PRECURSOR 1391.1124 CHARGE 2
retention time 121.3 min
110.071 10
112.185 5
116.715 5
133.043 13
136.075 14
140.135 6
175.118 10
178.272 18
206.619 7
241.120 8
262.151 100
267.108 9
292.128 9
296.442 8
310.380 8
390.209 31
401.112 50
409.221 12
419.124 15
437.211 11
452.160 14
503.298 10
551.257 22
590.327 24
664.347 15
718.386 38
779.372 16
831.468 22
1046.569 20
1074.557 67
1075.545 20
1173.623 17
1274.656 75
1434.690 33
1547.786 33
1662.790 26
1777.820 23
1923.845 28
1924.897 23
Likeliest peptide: EEC(+57.02)YQFFDDLC(+57.02)TVNEIQSLSQR [99%]
Precursor mass error: +1.6 ppm; Bond coverage: 15 of 21; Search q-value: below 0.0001
Peak assignments: {"133.04": "Imm-C(cam)", "136.08": "Imm-Y", "175.12": "y1", "292.13": "int(YQ)", "390.21": "y3", "401.11": "b3-H2O", "419.12": "b3", "452.16": "int(C(+57.02)YQ)", "503.30": "y4", "590.33": "y5", "718.39": "y6", "831.47": "y7", "1074.56": "y9", "1173.62": "y10", "1274.66": "y11", "1434.69": "y12", "1547.79": "y13", "1662.79": "y14", "1777.82": "y15", "1924.90": "y16"}

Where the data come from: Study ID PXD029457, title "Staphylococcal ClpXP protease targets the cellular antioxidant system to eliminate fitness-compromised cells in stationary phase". The sample was sourced from Staphylococcus aureus. The proteins were cleaved with trypsin. The mass spectrometer was Orbitrap Fusion Lumos.